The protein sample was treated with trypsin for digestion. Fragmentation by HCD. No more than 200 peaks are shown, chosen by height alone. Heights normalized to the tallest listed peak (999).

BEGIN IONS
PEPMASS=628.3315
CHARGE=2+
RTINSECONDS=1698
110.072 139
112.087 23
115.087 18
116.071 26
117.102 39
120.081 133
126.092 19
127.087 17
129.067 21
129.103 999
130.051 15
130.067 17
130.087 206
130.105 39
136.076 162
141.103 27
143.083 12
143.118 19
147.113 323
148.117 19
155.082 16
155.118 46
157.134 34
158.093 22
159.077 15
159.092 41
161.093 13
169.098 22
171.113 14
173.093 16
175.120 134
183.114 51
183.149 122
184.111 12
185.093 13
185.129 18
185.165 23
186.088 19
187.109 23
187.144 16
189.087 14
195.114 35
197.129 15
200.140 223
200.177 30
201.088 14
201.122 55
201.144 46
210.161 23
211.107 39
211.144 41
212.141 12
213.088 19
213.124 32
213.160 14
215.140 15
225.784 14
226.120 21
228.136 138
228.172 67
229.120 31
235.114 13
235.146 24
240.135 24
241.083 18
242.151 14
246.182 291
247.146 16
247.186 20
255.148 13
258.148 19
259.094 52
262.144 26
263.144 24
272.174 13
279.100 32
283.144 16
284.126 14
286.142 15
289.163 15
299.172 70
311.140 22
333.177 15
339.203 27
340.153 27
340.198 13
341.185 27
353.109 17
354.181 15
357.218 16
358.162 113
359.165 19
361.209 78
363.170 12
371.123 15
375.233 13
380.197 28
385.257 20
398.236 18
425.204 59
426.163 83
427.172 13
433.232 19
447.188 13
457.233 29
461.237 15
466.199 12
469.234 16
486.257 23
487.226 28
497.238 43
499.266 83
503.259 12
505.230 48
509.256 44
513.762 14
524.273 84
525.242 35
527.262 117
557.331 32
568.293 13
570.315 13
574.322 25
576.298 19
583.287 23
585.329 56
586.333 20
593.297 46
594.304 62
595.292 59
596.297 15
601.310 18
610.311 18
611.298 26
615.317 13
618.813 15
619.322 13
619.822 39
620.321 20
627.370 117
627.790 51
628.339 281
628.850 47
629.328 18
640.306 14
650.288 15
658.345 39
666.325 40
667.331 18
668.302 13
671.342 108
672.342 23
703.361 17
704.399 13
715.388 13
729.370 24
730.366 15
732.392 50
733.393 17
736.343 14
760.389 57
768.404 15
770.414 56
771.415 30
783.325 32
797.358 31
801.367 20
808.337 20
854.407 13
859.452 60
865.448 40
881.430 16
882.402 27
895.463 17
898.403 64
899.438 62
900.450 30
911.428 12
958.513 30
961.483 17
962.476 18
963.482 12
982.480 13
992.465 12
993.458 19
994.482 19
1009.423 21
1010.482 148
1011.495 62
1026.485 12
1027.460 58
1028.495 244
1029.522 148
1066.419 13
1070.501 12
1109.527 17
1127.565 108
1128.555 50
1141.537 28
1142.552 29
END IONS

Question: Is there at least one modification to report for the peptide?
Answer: No reportable modification.

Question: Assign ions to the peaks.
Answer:
120.081: F immonium
129.103: y1-18
130.087: y1-17
136.076: Y immonium
147.113: y1
148.117: y1 isotope
200.177: a2
210.161: b2-18
211.144: b2-17
228.172: b2
246.182: y2
247.186: y2 isotope
339.203: b3-18
340.153: internal VEE-18
357.218: b3
358.162: internal VEE
359.165: internal VEE isotope
361.209: y3
457.233: internal VEEV
469.234: b4-17
486.257: b4
497.238: b8-17(2+)
505.230: internal EEVF
524.273: y4
557.331: a5
585.329: b5
586.333: b5 isotope
619.822: precursor-17(2+)
620.321: precursor-17(2+) isotope
671.342: y5
672.342: y5 isotope
704.399: a6
732.392: b6
733.393: b6 isotope
770.414: y6
771.415: y6 isotope
895.463: b7
993.458: b8-17
1010.482: b8
1028.495: y8
1127.565: y9

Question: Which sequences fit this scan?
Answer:
  KVEEVFYDVK | firm

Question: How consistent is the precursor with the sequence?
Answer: The m/z should be 628.3321 in theory, so the error is -0.9 ppm.

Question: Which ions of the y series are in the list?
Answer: y1, y2, y3, y4, y5, y6, y8 and y9.

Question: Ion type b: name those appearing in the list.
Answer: b2, b3, b4, b5, b6, b7 and b8.

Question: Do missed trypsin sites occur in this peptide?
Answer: Cleavage was missed after K1, for a total of 1.